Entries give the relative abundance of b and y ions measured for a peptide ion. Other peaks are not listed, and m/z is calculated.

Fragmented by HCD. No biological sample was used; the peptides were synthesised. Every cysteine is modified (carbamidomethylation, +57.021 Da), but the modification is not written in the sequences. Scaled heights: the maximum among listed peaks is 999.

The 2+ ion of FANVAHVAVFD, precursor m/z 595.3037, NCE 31
  281.113 (999) = y2
  909.494 (939) = b9
  810.426 (819) = b8
  739.389 (330) = b7
  219.113 (270) = b2
  640.320 (210) = b6
  134.045 (180) = y1
  971.495 (170) = y9
  333.156 (160) = b3
  405.716 (150) = b8(2+)
  370.198 (140) = b7(2+)
  486.251 (100) = y9(2+)
  758.383 (70) = y7
  432.224 (60) = b4
  687.346 (60) = y6
  503.261 (50) = b5
  1042.532 (50) = y10
  1056.562 (50) = b10
  455.251 (40) = b9(2+)
  857.452 (40) = y8
  320.664 (30) = b6(2+)

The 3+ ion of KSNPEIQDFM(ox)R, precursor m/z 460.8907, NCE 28
  556.273 (999) = b5
  584.250 (689) = y4
  712.308 (410) = y5
  669.357 (290) = b6
  330.177 (260) = b3
  469.223 (240) = y3
  427.230 (200) = b4
  278.640 (110) = b5(2+)
  322.154 (100) = y2
  175.119 (90) = y1
  825.392 (90) = y6
  356.658 (60) = y5(2+)
  526.247 (60) = y8(2+)
  235.115 (50) = y3(2+)
  413.200 (40) = y6(2+)
  292.628 (30) = y4(2+)
  335.182 (30) = b6(2+)
  216.134 (20) = b2
  583.269 (20) = y9(2+)
  912.442 (20) = b8
  797.415 (10) = b7

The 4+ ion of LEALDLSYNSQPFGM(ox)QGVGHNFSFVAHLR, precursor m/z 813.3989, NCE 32
  1008.997 (999) = y18(2+)
  243.134 (412) = b2
  314.171 (299) = b3
  673.000 (288) = y18(3+)
  886.936 (216) = y16(2+)
  542.282 (175) = b5
  496.299 (144) = y4
  960.470 (124) = y17(2+)
  175.119 (103) = y1
  742.436 (103) = y6
  829.468 (103) = y7
  720.878 (93) = y13(2+)
  1090.579 (93) = y9
  1284.660 (93) = y11
  655.366 (82) = b6
  976.536 (82) = y8
  425.262 (72) = y3
  595.367 (72) = y5
  642.833 (62) = y11(2+)
  288.203 (51) = y2
  858.425 (51) = y15(2+)
  427.255 (41) = b4
  1019.504 (41) = b9
  1116.542 (41) = y20(2+)
  1173.563 (41) = y21(2+)
  1227.638 (41) = y10
  614.323 (31) = y10(2+)
  784.908 (31) = y14(2+)
  905.461 (31) = b8
  692.368 (21) = y12(2+)
  1073.026 (21) = y19(2+)
  1106.536 (21) = b10
  1298.611 (21) = y23(2+)
  1440.750 (21) = y13
  1003.487 (10) = y27(3+)
  1234.595 (10) = b11
  1255.095 (10) = y22(2+)
  1383.728 (10) = y12

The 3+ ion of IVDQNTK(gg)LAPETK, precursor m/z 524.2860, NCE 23
  679.849 (999) = y11(2+)
  729.383 (400) = y12(2+)
  474.256 (310) = y4
  658.377 (250) = y6
  213.160 (210) = b2
  545.293 (180) = y5
  671.336 (120) = b6
  248.160 (70) = y2
  622.336 (50) = y10(2+)
  450.761 (40) = y7(2+)
  457.241 (40) = b7(2+)
  501.285 (40) = y8(2+)
  513.783 (30) = b8(2+)
  549.301 (30) = b9(2+)
  558.306 (30) = y9(2+)
  570.288 (30) = b5
  662.349 (30) = b11(2+)
  328.187 (20) = b3
  456.245 (20) = b4
  900.515 (20) = y7
  913.474 (20) = b7
  1115.605 (20) = y9
  147.113 (10) = y1
  1097.595 (10) = b9

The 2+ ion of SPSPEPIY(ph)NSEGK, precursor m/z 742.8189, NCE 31
  987.418 (999) = y8
  607.260 (470) = y10(2+)
  494.213 (460) = y8(2+)
  1213.514 (370) = y10
  185.092 (350) = b2
  272.124 (180) = b3
  1300.546 (170) = y11
  650.776 (160) = y11(2+)
  498.219 (150) = b5
  204.134 (140) = y2
  777.281 (140) = y6
  699.303 (100) = y12(2+)
  534.252 (80) = y5
  1116.461 (70) = y9
  890.366 (50) = y7
  147.113 (40) = y1
  420.209 (40) = y4
  708.356 (30) = b7
  333.177 (20) = y3
  369.177 (20) = b4
  1281.504 (20) = b11
  558.734 (10) = y9(2+)

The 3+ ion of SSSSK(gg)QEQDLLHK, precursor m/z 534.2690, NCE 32
  713.868 (999) = y11(2+)
  284.172 (939) = y2
  175.071 (909) = b2
  625.367 (769) = y5
  882.468 (609) = y7
  753.425 (549) = y6
  147.113 (539) = y1
  626.836 (480) = y9(2+)
  1010.527 (450) = y8
  670.352 (430) = y10(2+)
  397.256 (330) = y3
  510.340 (330) = y4
  757.384 (300) = y12(2+)
  591.273 (110) = b5